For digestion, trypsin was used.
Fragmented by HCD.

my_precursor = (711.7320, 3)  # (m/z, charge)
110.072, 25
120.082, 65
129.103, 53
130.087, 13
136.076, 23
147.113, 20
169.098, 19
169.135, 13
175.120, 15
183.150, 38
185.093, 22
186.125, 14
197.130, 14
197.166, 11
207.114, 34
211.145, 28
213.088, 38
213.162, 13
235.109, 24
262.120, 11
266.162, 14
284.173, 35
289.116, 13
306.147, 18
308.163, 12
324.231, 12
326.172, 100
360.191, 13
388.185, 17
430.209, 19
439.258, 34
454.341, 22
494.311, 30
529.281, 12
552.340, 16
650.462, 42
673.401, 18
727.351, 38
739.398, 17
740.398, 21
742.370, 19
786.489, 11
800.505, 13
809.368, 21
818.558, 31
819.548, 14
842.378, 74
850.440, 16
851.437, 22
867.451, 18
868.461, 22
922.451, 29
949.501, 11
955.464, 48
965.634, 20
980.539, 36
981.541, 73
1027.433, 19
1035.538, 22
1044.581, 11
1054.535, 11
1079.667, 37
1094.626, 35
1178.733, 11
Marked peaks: y9 = 842.378, Imm-F = 120.082, y1-H2O = 129.103, y10 = 955.464, b6 = 650.462, y8 = 727.351, b10 = 1079.667, b8 = 818.558, Imm-H = 110.072, b4 = 454.341, y1 = 147.113, b9 = 965.634, y15++ = 742.370, int(PAFN) = 430.209, y1-NH3 = 130.087, b3-NH3 = 324.231, int(PAFNV) = 529.281, y11 = 1054.535, b11 = 1178.733
Peptide: KLVLPVPAFNVIN(+0.98)GGSHAGNK (0.90)
Modifications: deamidation on N13
Theoretical neutral mass: 2132.1742 Da
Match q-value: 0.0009
Measured neutral mass: 2132.174 Da
Order taken from the database: K1-L4, P5-V6, P7-A8, G14-N20